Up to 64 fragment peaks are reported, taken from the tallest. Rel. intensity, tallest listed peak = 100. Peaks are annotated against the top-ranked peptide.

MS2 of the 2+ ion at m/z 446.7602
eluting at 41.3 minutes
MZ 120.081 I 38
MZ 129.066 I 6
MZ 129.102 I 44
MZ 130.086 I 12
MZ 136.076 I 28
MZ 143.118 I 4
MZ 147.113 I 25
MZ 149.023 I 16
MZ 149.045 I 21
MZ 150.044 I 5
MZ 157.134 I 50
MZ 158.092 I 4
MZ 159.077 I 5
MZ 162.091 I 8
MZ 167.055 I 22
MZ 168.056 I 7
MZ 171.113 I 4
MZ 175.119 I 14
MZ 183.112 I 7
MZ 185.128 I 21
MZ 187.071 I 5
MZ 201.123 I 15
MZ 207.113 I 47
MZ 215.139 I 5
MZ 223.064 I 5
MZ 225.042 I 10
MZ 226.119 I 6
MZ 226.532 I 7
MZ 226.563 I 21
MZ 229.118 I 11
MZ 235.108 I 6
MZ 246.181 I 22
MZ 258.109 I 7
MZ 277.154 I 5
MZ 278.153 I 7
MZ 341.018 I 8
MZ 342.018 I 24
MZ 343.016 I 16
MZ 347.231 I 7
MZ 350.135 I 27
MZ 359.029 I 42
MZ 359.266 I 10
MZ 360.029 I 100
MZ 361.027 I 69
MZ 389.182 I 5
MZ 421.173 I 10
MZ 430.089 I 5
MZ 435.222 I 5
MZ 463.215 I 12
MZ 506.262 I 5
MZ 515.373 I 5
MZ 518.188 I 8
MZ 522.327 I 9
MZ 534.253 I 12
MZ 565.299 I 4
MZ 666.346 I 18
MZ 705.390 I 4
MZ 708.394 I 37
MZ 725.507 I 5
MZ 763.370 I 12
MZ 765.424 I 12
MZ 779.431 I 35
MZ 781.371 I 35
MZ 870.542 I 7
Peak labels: [(129.102, "y1-H2O"), (130.086, "y1-NH3"), (136.076, "Y immonium"), (147.113, "y1"), (157.134, "a2"), (185.128, "b2"), (246.181, "y2"), (258.109, "internal AGE"), (350.135, "internal GEY"), (359.266, "y3"), (421.173, "internal AGEY"), (463.215, "internal GEYL"), (506.262, "a5"), (522.327, "y4"), (534.253, "b5"), (708.394, "y6"), (779.431, "y7")]
Leading candidate: LAGEYLVK, 99%
Molecular formula: C42H69N9O12 | Monoisotopic mass: 891.5066 Da | Precursor mass error: -0.8 ppm | Species: Fervidobacterium pennivorans | Order not shown by the fragments: G3-E4

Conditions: Origin (species): Fervidobacterium pennivorans DSM 9078. The sample: strain: DSM 9078; genome: CP003260. Protease for the digest: trypsin. For these measurements the instrument was Orbitrap Exploris 480.